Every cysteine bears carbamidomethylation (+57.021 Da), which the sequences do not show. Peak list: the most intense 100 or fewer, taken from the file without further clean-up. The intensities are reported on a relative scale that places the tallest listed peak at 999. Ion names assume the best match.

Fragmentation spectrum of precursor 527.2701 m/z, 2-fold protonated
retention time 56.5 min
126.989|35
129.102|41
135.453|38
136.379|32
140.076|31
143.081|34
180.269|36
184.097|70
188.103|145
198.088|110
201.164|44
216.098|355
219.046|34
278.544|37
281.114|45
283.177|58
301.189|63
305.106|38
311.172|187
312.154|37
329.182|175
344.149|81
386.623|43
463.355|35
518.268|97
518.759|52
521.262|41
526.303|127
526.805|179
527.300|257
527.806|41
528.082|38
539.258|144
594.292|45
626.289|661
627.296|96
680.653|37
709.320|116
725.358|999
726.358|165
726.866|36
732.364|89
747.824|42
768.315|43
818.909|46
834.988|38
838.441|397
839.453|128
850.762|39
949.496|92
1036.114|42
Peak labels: y4 (539.26), y5 +S (626.29), y6 +V (725.36), y7 +I (838.44), b2 +NT (216.10), b3 +I (329.18), b2-H2O (198.09), b3-H2O (311.17), b3-NH3 (312.15), a2 (188.10), a3 (301.19), p-H2O^2 (518.27), p-NH3^2 (518.76), y5 iso1 (627.30), y6 iso1 (726.36)
Interpretation: NTIVSSYNR
Certainty: 99%
Modified residues: none
Theoretical neutral mass: 1052.5251 Da
Precursor error: +0.5 ppm
Backbone bonds with an ion: 4 of 8
Protein match: Aconitate hydratase, mitochondrial (ACO1, P19414)
Location: 463-471
Measured neutral mass: 1052.526 Da
Order not fixed by the main ion series: N1-T2, S6-R9

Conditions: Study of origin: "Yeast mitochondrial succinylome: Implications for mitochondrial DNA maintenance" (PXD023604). The biological source of the sample is Saccharomyces cerevisiae. Sample details: material: mitochondria (mitoplasts); genotype: wild type; extract: anti-succinyllysine enrichment. Peptides were generated by digestion with trypsin. Instrument: LTQ Orbitrap Elite, HCD.